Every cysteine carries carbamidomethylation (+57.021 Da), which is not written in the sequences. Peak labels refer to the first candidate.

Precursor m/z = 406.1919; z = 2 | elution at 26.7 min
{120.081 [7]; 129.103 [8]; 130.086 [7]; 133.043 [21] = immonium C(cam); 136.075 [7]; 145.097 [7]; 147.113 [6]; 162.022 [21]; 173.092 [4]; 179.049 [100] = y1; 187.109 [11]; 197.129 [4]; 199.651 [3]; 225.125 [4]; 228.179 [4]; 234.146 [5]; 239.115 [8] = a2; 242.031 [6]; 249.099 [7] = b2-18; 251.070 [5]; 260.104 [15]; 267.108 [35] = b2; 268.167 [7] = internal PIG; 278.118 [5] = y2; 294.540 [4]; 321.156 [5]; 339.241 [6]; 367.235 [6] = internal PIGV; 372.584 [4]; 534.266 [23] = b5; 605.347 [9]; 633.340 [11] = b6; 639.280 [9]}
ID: HEPIGVC
Confidence: 0.80
Not ruled out: something unlisted, probability 0.20
Observed mass: 810.369 Da

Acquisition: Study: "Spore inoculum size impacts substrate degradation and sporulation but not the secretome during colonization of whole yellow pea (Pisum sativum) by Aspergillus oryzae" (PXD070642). Species listed for the study: Lathyrus oleraceus and Aspergillus oryzae RIB40. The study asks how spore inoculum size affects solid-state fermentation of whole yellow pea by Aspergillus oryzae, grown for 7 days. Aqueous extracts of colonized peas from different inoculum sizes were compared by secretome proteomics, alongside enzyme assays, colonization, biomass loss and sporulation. Experimental condition: material: aqueous extract of colonized pea; time: 7 days; medium: whole yellow pea (solid-state fermentation). Digestion was done with trypsin. Mass spectrometer: Orbitrap Exploris 480.